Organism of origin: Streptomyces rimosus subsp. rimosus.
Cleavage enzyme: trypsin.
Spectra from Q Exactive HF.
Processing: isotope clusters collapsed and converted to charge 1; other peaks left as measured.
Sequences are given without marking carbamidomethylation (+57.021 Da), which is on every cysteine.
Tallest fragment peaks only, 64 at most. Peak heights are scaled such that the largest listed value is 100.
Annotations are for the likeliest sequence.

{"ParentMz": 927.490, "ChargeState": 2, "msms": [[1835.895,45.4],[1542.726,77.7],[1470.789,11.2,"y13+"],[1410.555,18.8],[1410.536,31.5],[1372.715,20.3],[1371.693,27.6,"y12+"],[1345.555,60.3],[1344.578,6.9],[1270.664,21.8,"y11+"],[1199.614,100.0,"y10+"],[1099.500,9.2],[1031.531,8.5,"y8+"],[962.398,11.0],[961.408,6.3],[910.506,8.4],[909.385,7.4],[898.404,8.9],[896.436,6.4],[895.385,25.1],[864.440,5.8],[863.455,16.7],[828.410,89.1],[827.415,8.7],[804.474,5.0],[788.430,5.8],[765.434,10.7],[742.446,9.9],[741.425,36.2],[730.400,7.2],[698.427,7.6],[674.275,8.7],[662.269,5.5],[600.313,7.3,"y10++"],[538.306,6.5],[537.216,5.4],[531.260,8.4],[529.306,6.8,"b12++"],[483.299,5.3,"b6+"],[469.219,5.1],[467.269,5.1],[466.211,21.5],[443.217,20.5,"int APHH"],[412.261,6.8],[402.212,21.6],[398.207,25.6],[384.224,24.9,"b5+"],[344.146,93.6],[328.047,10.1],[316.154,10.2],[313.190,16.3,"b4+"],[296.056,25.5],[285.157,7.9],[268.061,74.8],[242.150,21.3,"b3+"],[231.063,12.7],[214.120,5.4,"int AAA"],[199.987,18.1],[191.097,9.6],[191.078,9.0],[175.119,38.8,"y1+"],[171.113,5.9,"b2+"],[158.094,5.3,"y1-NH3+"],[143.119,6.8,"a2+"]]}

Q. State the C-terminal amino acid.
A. Arginine, R.

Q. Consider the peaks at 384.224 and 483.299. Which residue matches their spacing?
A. The gap amounts to 99.075; the matching residue is valine (V) at residue mass 99.068.

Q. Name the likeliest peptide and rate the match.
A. AVAAAVTAPAPHHTTPWR
Confidence: secure, 99%